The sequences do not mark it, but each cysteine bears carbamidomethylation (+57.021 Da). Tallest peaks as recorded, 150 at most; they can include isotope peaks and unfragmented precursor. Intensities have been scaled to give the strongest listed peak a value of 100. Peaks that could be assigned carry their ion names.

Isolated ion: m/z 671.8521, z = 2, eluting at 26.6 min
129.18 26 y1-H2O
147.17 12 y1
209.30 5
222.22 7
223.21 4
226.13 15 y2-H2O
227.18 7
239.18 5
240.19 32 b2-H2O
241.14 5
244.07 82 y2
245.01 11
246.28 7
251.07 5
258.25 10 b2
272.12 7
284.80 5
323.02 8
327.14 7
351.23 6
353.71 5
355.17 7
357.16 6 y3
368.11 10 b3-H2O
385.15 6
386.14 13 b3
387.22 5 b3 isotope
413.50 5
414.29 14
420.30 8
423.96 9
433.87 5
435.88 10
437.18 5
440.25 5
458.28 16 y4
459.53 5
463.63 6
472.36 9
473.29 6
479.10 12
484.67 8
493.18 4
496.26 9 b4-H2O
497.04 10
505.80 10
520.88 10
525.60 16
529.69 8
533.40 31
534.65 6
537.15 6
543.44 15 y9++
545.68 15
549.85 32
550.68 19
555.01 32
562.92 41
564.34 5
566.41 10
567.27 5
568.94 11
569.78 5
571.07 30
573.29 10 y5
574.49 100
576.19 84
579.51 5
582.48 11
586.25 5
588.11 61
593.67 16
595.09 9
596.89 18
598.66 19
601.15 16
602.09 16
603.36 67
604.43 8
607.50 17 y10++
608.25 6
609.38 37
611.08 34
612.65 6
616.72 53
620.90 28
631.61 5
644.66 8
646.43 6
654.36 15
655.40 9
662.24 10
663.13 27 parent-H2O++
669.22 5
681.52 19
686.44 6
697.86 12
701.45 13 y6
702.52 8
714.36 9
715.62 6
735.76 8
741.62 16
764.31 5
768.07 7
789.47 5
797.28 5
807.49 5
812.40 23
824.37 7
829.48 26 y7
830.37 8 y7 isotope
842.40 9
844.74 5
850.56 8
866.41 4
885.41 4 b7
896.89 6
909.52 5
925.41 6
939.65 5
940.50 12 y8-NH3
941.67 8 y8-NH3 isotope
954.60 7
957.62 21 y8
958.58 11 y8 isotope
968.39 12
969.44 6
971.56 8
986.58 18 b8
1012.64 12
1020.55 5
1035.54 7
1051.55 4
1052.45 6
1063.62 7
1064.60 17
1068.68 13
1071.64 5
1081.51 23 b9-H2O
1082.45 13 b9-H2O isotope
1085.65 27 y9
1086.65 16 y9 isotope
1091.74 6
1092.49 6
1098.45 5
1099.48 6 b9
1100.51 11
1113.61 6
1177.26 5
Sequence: EKQQQQDTLPK
Match probability: 99%
Monoisotopic mass: 1341.6888 Da; Precursor mass error: +0.6 ppm; Matched intensity: 25%; Bond coverage: 10 of 10; Neutral mass: 1341.690 Da; Order not fixed by the main ion series: none

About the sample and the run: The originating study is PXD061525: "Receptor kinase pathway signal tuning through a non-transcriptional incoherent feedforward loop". Species of origin: Arabidopsis thaliana. Recorded for this sample: treatment: CLE45 peptide; material: roots; dose: 20 nM; time: 3 h treatment; extract: anti-GFP immunoprecipitate, gel lane 15-250 kDa. Proteolysis was carried out with trypsin. Instrument used: Orbitrap Fusion. Fragment m/z values are accurate only to about 0.5.